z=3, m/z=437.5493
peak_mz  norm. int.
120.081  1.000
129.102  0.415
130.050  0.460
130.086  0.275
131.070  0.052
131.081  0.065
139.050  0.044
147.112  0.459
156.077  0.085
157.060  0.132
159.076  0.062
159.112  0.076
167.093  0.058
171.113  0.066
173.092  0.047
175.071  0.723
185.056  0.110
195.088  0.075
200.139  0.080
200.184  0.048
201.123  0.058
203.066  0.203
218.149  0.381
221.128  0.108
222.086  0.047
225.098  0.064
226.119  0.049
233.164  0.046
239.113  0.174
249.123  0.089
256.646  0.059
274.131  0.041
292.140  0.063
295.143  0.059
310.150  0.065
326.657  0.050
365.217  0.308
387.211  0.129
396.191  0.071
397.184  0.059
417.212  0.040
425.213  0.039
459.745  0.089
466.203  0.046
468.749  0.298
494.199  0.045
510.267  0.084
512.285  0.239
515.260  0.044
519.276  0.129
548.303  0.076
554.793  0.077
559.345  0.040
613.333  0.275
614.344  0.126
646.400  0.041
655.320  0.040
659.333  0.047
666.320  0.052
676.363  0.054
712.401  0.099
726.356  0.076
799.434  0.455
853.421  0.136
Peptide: DSATHSVTFFAK
Match confidence: near certain
Other contenders: -
Molecular formula: C59H87N15O19; Calculated mass: 1309.6303 Da; Intensity explained: 75%; Backbone bonds with an ion: 10 of 11; Measured neutral mass: 1309.626 Da
Ions assigned: 120.081: imm(F), 129.102: y1-H2O, 130.086: y1-NH3, 131.081: int. SA-CO, 147.112: y1, 159.076: int. SA, 173.092: int. AT, 175.071: a2, 185.056: b2-H2O, 200.139: y2-H2O, 201.123: y2-NH3, 203.066: b2, 218.149: y2, 221.128: int. TF-CO, 225.098: int. HS, 239.113: int. TH, 249.123: int. TF, 256.646: y4²⁺, 292.140: int. ATH-H2O, 295.143: int. FF, 310.150: int. ATH, 365.217: y3, 396.191: int. TFF, 397.184: int. SATH, 425.213: int. THSV, 459.745: y8-H2O²⁺, 468.749: y8²⁺, 494.199: b5-H2O, 510.267: y9-H2O²⁺, 512.285: y4, 519.276: y9²⁺, 554.793: y10²⁺, 613.333: y5, 712.401: y6, 799.434: y7

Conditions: organism=Marchantia polymorpha. Cleaved with trypsin. MS instrument: Orbitrap Exploris 480 | fragmentation: HCD.